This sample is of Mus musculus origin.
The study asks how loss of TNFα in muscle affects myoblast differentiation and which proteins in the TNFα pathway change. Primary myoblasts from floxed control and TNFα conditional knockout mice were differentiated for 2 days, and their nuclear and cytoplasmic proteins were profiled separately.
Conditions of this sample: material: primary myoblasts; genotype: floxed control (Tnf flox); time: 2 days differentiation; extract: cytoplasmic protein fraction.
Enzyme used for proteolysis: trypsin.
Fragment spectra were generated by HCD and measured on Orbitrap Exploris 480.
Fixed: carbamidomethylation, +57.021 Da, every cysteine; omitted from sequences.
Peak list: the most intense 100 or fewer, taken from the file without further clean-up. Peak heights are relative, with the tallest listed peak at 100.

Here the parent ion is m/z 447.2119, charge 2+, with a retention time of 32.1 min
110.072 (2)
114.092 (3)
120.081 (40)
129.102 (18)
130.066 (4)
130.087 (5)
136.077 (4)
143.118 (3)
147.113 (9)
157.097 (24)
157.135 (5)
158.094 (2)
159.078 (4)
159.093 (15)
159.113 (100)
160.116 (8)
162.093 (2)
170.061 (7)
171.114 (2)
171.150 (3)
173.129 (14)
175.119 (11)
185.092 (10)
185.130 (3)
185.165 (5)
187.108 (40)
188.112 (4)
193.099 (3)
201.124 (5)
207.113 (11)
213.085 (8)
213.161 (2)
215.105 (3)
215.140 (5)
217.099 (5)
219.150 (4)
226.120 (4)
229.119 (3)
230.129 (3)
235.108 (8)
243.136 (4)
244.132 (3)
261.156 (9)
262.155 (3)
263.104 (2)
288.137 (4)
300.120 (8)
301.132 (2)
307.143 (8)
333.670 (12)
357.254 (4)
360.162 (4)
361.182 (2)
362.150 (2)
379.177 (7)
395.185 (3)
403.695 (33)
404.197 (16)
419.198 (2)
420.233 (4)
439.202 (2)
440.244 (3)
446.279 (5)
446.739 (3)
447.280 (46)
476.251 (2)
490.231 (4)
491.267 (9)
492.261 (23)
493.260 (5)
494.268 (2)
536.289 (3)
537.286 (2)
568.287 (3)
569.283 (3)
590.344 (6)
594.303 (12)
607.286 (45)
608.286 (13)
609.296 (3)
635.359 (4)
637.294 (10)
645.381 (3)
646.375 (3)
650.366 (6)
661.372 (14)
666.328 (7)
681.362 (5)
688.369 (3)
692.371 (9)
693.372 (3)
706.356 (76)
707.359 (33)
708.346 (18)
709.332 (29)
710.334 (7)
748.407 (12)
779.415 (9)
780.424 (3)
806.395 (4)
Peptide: SPDFWNK (confidence 95%)
PTMs: none; Calculated mass: 892.4079 Da; Mass error: +1.5 ppm; Matched intensity: 24%; Cleavages seen: 5 of 6; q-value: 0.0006; Protein: Ufm1-specific protease 2 (Ufsp2, Q99K23); Protein's organism: Mus musculus; Stretches of unproven order: F4-W5
What each peak is: 120.081: Imm-F, 403.695: y6²⁺, 709.332: y5, 157.097: a2, 129.102: y1-H2O, 404.197: y6²⁺ iso1, 159.093: Imm-W, 594.303: y4, 185.092: b2, 261.156: y2, 147.113: y1, 300.120: b3, 710.334: y5 iso1, 130.087: y1-NH3, 244.132: y2-NH3, 395.185: y6-NH3²⁺